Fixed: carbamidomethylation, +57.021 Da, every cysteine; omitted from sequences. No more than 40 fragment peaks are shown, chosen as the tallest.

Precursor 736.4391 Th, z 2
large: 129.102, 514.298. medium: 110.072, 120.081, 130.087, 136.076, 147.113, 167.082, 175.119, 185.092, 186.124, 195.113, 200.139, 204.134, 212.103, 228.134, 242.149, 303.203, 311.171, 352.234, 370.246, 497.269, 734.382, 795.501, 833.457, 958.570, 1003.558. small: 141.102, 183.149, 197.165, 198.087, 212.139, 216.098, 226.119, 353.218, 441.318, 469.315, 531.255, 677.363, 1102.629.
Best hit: KLQVGLVGYPNVGK
Certainty: firm
Modifications: none
Formula: C68H114N18O18
Share of listed intensity explained: 80%
Cleavages seen: 9 of 13
Observed mass: 1470.864 Da
Peaks accounted for:
* 129.102 = y1-H2O
* 130.087 = y1-NH3
* 136.076 = immonium Y
* 147.113 = y1
* 186.124 = y2-H2O
* 200.139 = int QV-CO
* 204.134 = y2
* 212.103 = int PN
* 228.134 = int QV
* 242.149 = int LQ
* 303.203 = y3
* 311.171 = int PNV
* 352.234 = b3-H2O
* 353.218 = b3-NH3
* 370.246 = b3
* 441.318 = a4
* 469.315 = b4
* 497.269 = y5-NH3
* 514.298 = y5
* 677.363 = y6
* 734.382 = y7
* 795.501 = b8
* 833.457 = y8
* 958.570 = b9
* 1003.558 = y10
* 1102.629 = y11

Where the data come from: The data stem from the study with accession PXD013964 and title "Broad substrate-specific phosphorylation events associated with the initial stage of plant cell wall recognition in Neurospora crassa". The analysed material came from Neurospora crassa. Digestion of the proteins employed trypsin. Mass spectrometer used: Q Exactive.